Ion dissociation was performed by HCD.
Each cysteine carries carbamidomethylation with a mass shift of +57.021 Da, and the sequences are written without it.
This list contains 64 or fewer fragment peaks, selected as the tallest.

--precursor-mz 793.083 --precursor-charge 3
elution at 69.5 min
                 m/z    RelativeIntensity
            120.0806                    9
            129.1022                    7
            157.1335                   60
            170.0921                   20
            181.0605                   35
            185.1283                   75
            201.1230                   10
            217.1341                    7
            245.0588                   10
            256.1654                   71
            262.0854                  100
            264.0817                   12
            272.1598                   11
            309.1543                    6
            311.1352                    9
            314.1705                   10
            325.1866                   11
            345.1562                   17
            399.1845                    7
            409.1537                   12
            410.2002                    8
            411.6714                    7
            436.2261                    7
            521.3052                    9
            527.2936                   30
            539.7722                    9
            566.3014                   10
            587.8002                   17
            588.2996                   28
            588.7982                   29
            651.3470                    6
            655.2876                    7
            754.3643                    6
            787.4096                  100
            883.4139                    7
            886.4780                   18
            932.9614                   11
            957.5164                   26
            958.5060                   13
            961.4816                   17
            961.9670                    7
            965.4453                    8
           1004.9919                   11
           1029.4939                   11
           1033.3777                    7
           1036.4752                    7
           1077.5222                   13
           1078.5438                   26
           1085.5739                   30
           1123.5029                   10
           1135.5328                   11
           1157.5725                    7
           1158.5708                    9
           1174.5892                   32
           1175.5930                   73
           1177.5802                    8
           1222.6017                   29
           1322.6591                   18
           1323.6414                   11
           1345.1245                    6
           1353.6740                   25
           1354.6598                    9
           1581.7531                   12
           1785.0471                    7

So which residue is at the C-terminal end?
R (arginine).

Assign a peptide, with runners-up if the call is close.
ALALSGPSVDLMHQAVPYPSAPR (high, 99%)

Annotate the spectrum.
mz,ion
527.29,y5
787.41,y7
886.48,y8
957.52,y9
1085.57,y10
1353.67,y12
961.48,y18++
1004.99,y19++
185.13,b2
256.17,b3
157.13,a2
272.16,int. ALS
399.18,int. PSVD

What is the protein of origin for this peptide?
Cone-rod homeobox protein (CRX, O43186), residues 15 to 37.